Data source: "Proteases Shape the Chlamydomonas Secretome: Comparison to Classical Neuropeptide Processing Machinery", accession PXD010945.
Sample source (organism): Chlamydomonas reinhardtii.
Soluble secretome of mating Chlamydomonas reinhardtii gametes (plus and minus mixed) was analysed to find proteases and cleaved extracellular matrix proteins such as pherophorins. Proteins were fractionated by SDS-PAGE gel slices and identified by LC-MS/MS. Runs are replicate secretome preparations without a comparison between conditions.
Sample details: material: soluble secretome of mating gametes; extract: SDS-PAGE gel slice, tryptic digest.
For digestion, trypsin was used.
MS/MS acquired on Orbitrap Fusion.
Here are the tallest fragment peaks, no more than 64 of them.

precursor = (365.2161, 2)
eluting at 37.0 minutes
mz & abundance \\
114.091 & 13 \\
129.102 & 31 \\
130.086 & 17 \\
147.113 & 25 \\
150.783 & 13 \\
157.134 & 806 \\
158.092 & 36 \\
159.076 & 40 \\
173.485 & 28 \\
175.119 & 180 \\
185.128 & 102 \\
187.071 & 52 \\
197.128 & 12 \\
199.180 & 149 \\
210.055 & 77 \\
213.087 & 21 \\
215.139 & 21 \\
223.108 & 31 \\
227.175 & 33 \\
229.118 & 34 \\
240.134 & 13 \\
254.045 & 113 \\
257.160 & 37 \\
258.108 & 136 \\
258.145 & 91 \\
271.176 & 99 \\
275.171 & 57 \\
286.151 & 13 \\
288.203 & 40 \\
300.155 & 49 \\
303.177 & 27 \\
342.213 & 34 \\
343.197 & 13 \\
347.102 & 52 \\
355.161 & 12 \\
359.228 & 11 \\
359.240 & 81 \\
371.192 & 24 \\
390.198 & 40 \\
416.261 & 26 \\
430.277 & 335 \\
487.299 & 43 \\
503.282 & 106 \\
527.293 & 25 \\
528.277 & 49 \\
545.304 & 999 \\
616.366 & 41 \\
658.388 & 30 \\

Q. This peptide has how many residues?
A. Residues: 7.

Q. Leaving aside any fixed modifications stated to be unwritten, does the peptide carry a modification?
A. No modifications to list.

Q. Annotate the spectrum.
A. y1 +R (175.119) | y2 +I (288.203) | y3 +A (359.240) | y4 +A (430.277) | y5 +D (545.304) | y6 +I (658.388) | b2 +AI (185.128) | b3 +D (300.155) | b4 +A (371.192) | y1-NH3 (158.092) | y2-NH3 (271.176) | y3-NH3 (342.213) | y5-H2O (527.293) | y5-NH3 (528.277) | a2 (157.134) | a4 (343.197) | internal DA-CO (159.076) | internal DA (187.071) | internal ID (229.118) | internal DAA (258.108)

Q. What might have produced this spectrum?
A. AIDAAIR
Assignment confidence: good
Other contenders: ALDAALR (speculative)